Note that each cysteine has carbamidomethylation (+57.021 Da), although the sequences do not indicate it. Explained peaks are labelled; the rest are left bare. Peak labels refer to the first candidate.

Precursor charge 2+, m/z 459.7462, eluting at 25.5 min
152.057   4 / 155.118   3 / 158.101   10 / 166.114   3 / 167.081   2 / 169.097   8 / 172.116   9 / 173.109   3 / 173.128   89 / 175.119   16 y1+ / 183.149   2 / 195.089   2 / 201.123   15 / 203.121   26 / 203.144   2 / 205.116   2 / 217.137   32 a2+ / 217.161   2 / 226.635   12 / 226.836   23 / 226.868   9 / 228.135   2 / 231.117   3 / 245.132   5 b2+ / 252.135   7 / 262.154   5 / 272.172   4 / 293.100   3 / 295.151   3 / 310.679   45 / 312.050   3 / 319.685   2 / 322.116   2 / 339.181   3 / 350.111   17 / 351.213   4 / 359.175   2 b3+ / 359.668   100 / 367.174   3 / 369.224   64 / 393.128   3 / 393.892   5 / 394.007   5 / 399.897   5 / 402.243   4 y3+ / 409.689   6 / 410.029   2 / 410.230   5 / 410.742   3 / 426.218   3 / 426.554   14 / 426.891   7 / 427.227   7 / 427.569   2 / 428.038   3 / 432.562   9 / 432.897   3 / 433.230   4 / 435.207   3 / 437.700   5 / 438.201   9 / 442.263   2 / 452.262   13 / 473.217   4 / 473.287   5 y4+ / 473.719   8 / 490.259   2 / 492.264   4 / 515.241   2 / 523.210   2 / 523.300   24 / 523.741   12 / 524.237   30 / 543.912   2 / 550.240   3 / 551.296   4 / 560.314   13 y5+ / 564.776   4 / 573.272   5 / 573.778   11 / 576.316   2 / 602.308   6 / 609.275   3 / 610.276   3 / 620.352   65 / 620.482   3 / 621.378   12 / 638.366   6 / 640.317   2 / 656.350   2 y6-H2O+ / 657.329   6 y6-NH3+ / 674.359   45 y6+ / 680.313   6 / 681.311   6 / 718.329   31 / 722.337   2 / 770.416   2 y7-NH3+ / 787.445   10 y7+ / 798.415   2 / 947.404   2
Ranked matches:
#1 MLNSAVQR (confidence 90%)
Modifications: none
Molecular formula: C37H67N13O12S
Bonds covered: 6 of 7
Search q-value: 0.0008
Peptide ends: one end was not made by the enzyme
Residues whose order the peaks leave open: V6-Q7

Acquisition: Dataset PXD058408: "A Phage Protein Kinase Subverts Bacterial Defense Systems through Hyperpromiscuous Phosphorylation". Species sampled: Escherichia coli. Conditions of this sample: material: cells. Cleavage enzyme: trypsin. Fragmentation | HCD.